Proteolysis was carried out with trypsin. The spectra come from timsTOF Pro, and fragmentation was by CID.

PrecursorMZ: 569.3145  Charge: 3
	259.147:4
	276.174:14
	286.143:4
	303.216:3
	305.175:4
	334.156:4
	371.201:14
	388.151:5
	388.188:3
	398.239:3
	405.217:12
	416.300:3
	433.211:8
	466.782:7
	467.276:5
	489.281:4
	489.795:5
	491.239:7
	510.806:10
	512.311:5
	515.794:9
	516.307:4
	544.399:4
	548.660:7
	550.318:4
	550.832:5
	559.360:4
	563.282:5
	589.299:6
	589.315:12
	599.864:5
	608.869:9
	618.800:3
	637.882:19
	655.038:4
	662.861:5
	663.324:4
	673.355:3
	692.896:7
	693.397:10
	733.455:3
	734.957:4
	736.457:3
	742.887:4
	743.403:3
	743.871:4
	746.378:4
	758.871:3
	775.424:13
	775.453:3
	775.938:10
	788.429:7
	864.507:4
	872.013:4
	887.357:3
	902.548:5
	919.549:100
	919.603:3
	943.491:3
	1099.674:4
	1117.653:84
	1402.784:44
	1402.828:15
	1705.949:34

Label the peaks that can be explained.
276.174: a2, 286.143: internal EGV, 303.216: y2, 405.217: a3, 416.300: y3, 433.211: b3, 510.806: y8++, 544.399: y4, 550.318: y9-H2O++, 589.299: b5, 599.864: y10-H2O++, 608.869: y10++, 692.896: y12-H2O++, 693.397: y12-H2O++ M+1, 775.424: y13++, 919.549: y7, 1117.653: y9, 1402.784: y12, 1705.949: parent

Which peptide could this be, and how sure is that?
[Carbamidomethyl]-VFEGVPTPYDKIKR
Match confidence: strong, 90%
Other candidates: none